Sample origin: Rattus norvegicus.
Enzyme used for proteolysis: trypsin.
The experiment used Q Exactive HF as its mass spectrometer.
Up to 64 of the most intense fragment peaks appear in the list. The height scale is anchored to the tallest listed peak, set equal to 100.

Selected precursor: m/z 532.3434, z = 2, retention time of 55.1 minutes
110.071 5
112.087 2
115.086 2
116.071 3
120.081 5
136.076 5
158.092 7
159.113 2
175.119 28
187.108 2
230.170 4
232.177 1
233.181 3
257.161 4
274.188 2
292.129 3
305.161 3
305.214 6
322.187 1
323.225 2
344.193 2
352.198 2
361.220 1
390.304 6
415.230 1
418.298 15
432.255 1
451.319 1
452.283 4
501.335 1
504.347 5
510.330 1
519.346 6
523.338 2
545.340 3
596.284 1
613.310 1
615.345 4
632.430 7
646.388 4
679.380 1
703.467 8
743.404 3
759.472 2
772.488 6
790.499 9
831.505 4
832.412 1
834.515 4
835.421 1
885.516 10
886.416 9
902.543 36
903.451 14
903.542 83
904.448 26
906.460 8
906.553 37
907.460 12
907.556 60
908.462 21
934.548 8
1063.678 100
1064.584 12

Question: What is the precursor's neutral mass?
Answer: The neutral mass is 1062.672 Da, from (m/z − 1.00728) × 2.

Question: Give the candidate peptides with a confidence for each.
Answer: (tmtpro)-LTLASVR (prob. 0.90); alternatively (tmtpro)-ITLASVR (prob. 0.05)
These differ only by I and L, which have the same mass.

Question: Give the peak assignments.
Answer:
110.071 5 unassigned
112.087 2 immonium R-NH3
115.086 2 unassigned
116.071 3 unassigned
120.081 5 unassigned
136.076 5 unassigned
158.092 7 y(1)-NH3
159.113 2 unassigned
175.119 28 y(1)
187.108 2 unassigned
230.170 4 unassigned
232.177 1 unassigned
233.181 3 unassigned
257.161 4 y(2)-NH3
274.188 2 y(2)
292.129 3 unassigned
305.161 3 unassigned
305.214 6 tag ion
322.187 1 unassigned
323.225 2 unassigned
344.193 2 y(3)-NH3
352.198 2 unassigned
361.220 1 y(3)
390.304 6 a(1)
415.230 1 y(4)-NH3
418.298 15 b(1)
432.255 1 y(4)
451.319 1 unassigned
452.283 4 unassigned
501.335 1 b(2)-H2O
504.347 5 unassigned
510.330 1 unassigned
519.346 6 b(2)
523.338 2 p-H2O 2+
545.340 3 y(5)
596.284 1 unassigned
613.310 1 unassigned
615.345 4 unassigned
632.430 7 b(3)
646.388 4 y(6)
679.380 1 unassigned
703.467 8 b(4)
743.404 3 unassigned
759.472 2 unassigned
772.488 6 b(5)-H2O
790.499 9 b(5)
831.505 4 unassigned
832.412 1 unassigned
834.515 4 unassigned
835.421 1 unassigned
885.516 10 unassigned
886.416 9 unassigned
902.543 36 unassigned
903.451 14 unassigned
903.542 83 unassigned
904.448 26 unassigned
906.460 8 unassigned
906.553 37 unassigned
907.460 12 unassigned
907.556 60 unassigned
908.462 21 unassigned
934.548 8 unassigned
1063.678 100 p
1064.584 12 unassigned

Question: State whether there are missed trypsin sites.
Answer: None.

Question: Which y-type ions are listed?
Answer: y1, y2, y3, y4, y5 and y6.

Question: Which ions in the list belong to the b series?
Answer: b1, b2, b3, b4 and b5.

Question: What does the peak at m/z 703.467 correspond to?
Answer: Assignment for m/z 703.467: b(4), i.e. the first 4 residues (LTLA), charge 1+.